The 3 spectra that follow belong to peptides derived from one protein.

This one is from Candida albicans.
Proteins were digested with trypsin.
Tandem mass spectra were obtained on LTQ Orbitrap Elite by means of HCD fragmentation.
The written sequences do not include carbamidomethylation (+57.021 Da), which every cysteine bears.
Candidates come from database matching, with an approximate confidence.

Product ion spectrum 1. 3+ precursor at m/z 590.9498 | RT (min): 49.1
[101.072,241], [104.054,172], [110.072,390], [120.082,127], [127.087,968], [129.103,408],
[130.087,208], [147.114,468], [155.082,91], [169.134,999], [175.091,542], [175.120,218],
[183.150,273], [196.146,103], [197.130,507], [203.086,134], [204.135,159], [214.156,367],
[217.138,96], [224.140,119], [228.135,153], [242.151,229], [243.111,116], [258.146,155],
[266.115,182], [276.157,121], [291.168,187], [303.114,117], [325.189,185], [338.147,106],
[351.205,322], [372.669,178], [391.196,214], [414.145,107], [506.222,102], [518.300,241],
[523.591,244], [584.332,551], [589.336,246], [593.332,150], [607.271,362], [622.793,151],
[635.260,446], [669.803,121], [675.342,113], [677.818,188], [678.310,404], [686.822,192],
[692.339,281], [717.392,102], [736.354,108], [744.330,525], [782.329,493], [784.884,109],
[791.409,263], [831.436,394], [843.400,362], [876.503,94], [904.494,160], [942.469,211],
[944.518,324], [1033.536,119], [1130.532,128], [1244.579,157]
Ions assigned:
- 101.072: imm. Q
- 104.054: imm. M
- 110.072: imm. H
- 175.091: a2
- 175.120: y1
- 203.086: b2
- 303.114: internal NGM
- 325.189: internal PVQ
- 372.669: y6++
- 391.196: y3
- 506.222: y4
- 523.591: y14+++
- 607.271: y5
- 622.793: y11++
- 677.818: y12-H2O++
- 678.310: y12-NH3++
- 686.822: y12++
- 736.354: y13++
- 744.330: y6
- 784.884: y14++
- 843.400: y7
- 942.469: y8
- 1130.532: y10
- 1244.579: y11
Candidate: AMPVQNGMVVHTDSER [confident]

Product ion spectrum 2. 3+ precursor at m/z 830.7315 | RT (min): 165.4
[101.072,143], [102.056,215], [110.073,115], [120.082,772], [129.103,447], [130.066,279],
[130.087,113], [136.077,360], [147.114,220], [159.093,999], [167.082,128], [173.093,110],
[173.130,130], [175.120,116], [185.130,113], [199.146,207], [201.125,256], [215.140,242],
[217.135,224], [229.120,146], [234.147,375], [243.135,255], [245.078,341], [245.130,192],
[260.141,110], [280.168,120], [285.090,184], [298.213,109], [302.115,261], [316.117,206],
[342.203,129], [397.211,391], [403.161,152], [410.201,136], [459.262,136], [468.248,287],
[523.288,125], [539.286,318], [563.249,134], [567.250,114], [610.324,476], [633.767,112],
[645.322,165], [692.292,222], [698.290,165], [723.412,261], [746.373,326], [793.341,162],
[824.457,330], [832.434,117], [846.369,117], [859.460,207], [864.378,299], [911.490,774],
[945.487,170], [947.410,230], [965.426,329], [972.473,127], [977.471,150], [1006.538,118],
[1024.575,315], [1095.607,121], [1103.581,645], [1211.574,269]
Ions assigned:
- 102.056: imm. E
- 120.082: imm. F
- 129.103: y1-H2O
- 130.087: y1-NH3
- 136.077: imm. Y
- 147.114: y1
- 159.093: imm. W
- 173.093: internal TA
- 173.130: internal LS-CO
- 185.130: internal AL
- 201.125: internal LS
- 215.140: internal TI
- 234.147: y2
- 245.078: internal DE
- 302.115: internal WD
- 316.117: internal DEA
- 397.211: y3
- 403.161: internal TWD
- 468.248: y4
- 539.286: y5
- 563.249: b5
- 567.250: b10-H2O++
- 610.324: y6
- 633.767: b11++
- 692.292: b6
- 698.290: b12++
- 723.412: y7
- 793.341: b7
- 824.457: y8
- 846.369: b8-H2O
- 864.378: b8
- 911.490: y9
- 947.410: b9-H2O
- 965.426: b9
- 1024.575: y10
- 1095.607: y11
Candidate: N(deam)GDKFETATWDEALSTIAAAYSK [probable]

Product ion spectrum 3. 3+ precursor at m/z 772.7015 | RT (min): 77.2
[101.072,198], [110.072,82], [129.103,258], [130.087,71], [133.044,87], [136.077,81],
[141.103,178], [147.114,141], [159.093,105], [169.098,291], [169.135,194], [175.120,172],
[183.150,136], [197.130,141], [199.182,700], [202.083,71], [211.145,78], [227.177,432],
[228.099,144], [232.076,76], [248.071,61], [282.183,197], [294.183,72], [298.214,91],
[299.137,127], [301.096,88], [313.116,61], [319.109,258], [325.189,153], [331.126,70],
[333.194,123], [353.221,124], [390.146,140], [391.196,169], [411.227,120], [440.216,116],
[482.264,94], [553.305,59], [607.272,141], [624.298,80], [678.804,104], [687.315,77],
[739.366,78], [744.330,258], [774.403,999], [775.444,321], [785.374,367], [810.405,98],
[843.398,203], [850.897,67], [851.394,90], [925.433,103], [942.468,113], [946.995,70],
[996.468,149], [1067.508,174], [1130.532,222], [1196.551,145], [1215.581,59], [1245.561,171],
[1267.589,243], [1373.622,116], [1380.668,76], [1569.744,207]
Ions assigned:
- 101.072: imm. Q
- 110.072: imm. H
- 133.044: imm. C(cam)
- 175.120: y1
- 199.182: a2
- 227.177: b2
- 298.214: b3
- 301.096: internal ASC-H2O
- 319.109: internal ASC
- 325.189: internal PVQ
- 390.146: internal ASCA
- 391.196: y3
- 440.216: internal PVQN(deam)
- 607.272: y5
- 678.804: y12-NH3++
- 687.315: y12++
- 744.330: y6
- 785.374: y14++
- 843.398: y7
- 850.897: y15++
- 851.394: y15++ isotope
- 942.468: y8
- 1130.532: y10
- 1245.561: y11
- 1373.622: y12
- 1569.744: y14
Candidate: LIASCAMPVQN(deam)GMVVHTDSER [confident]

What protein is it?
NADH-ubiquinone oxidoreductase 78 kDa subunit, mitochondrial (CAALFM_CR10140WA, A0A1D8PU51).

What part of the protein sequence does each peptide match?
LIASCAMPVQNGMVVHTDSER (82-102), AMPVQNGMVVHTDSER (87-102), NGDKFETATWDEALSTIAAAYSK (305-327).

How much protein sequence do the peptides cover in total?
44 of 720 amino acid residues (6%).